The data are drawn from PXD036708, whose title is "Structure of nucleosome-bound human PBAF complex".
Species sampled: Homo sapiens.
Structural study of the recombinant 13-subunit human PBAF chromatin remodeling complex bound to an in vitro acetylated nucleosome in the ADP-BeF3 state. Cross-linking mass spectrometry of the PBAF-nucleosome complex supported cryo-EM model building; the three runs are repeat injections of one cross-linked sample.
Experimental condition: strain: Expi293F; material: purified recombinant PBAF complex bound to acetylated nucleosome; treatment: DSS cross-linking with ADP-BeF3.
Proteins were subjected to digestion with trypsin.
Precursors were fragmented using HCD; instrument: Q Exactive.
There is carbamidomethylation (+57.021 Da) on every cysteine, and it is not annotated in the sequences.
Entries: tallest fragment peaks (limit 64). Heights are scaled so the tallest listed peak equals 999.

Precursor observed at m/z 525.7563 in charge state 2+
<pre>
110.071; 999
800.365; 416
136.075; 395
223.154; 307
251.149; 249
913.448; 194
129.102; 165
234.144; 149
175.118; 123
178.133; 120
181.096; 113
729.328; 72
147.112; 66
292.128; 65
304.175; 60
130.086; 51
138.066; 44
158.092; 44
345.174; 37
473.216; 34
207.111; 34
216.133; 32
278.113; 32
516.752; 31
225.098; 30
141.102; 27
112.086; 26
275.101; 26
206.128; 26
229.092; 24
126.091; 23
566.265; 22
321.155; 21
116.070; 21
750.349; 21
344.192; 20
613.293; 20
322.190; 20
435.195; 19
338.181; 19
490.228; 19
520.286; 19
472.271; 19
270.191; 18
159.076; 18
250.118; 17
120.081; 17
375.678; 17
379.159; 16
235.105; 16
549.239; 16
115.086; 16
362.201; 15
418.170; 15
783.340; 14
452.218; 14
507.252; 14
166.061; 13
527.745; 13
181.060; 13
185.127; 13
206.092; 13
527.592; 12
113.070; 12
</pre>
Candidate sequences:
#1 HLAYNNYR: 99%
Formula: C47H67N15O13 | Theoretical neutral mass: 1049.5043 Da | Precursor error: -5.9 ppm | Bond coverage: 6 of 7 | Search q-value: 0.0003 | Protein match: SWI/SNF-related matrix-associated actin-dependent regulator of chromatin subfamily E member 1 (SMARCE1, Q969G3) | Species: Homo sapiens | Cleavage: one end was not made by the enzyme | Residues the ladder does not order: none
Ions assigned: [(110.07, "immonium H"), (112.09, "immonium R-NH3"), (136.08, "immonium Y"), (158.09, "y1-NH3+"), (175.12, "y1+"), (185.13, "internal-LA"), (207.11, "internal-AY-CO"), (223.15, "a2+"), (229.09, "internal-NN"), (235.11, "internal-AY"), (250.12, "internal-YN-CO"), (251.15, "b2+"), (278.11, "internal-YN"), (304.18, "b3-H2O+"), (321.16, "y2-NH3+"), (322.19, "b3+"), (338.18, "y2+"), (435.20, "y3-NH3+"), (516.75, "p-H2O++"), (549.24, "y4-NH3+"), (566.27, "y4+"), (729.33, "y5+"), (783.34, "y6-NH3+"), (800.37, "y6+"), (913.45, "y7+")]